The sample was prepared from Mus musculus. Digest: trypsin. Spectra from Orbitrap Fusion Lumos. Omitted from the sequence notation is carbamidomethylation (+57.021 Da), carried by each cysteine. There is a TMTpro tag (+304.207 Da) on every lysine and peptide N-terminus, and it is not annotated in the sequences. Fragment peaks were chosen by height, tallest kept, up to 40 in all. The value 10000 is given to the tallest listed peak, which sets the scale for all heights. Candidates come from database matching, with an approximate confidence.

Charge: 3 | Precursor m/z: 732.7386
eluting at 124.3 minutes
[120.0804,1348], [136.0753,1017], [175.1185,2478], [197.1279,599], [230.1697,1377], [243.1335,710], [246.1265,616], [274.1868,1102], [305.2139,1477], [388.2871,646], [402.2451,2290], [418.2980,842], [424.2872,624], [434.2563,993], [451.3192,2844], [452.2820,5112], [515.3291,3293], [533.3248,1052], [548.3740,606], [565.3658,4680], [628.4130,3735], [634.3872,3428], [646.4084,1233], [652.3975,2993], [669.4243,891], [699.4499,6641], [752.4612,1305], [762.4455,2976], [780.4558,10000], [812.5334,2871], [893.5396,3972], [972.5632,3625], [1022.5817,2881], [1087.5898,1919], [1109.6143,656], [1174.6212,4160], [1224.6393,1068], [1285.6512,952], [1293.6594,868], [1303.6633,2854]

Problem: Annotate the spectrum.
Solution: y1 175.1185, y2 274.1868, y3 402.2451, y4 515.3291, y5 628.4130, y6 699.4499, y7 812.5334, y8 972.5632, y9 1087.5898, y10 1174.6212, y11 1303.6633, b1 452.2820, b2 565.3658, b3 652.3975, b4 780.4558, b5 893.5396, b6 1022.5817, b7 1109.6143, b8 1224.6393, y11-H2O 1285.6512, b3-H2O 634.3872, b4-H2O 762.4455, a1 424.2872, a4 752.4612, internal IE 243.1335, Imm-F 120.0804, tag ion 305.2139

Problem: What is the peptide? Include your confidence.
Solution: FLSQIESDCLALLQVR (very strong)

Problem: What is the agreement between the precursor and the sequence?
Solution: Error in ppm: -0.2 (calculated m/z 732.7388).

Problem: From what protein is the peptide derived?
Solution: Hexokinase-2 (Hk2, O08528), residues 786 to 801.

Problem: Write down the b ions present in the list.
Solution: b1, b2, b3, b4, b5, b6, b7 and b8.